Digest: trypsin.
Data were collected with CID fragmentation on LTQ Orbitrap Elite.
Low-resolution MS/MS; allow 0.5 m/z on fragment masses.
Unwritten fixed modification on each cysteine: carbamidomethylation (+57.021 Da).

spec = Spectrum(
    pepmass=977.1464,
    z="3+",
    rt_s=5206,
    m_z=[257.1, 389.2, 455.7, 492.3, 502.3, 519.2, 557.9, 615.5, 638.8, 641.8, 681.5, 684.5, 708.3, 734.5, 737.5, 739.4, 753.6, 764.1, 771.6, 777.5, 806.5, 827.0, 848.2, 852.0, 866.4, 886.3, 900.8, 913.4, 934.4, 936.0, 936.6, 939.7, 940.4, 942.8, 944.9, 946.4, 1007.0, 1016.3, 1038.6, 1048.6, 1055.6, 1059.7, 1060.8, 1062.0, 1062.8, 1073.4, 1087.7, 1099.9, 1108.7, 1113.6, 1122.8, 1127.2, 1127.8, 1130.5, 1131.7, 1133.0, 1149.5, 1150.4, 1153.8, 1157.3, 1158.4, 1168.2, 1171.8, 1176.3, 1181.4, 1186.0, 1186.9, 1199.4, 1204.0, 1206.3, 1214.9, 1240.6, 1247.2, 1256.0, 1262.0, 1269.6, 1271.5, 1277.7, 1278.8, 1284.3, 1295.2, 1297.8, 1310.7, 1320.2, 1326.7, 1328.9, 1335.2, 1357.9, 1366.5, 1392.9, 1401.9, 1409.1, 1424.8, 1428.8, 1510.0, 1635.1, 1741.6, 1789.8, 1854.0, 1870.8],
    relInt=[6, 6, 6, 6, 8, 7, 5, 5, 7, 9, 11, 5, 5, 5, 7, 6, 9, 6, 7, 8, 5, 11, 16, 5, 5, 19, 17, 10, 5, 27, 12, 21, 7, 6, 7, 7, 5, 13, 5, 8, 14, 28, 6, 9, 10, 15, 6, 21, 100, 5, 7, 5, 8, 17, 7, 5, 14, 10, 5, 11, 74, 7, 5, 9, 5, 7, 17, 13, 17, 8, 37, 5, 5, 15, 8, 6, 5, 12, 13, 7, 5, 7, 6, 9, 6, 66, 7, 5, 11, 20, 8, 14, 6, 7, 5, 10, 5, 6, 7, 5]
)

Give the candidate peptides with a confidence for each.
ICDLLVANNHFAHFFAPQNLTNMNK
Confidence: secure

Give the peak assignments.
{"389.2": "b3", "502.3": "b4", "615.5": "b5", "753.6": "b13++", "827.0": "b14++", "848.2": "y22+++", "886.3": "y23+++", "900.8": "b15++", "936.0": "b16++", "939.7": "y24+++", "1016.3": "y17++", "1048.6": "b18++", "1059.7": "y9", "1060.8": "y9 M+1", "1073.4": "y18++", "1108.7": "y19++", "1113.6": "y10-NH3", "1130.5": "y10", "1131.7": "y10 M+1", "1158.4": "y20++", "1204.0": "b21-H2O++ or b21-NH3++", "1214.9": "y21++", "1271.5": "y22++", "1277.7": "y11", "1297.8": "b11", "1328.9": "y23++", "1335.2": "b23++", "1409.1": "y24++", "1424.8": "y12", "1854.0": "b16-NH3", "1870.8": "b16"}

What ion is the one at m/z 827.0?
m/z 827.0 is b14++: the first 14 residues (ICDLLVANNHFAHF), charge 2+.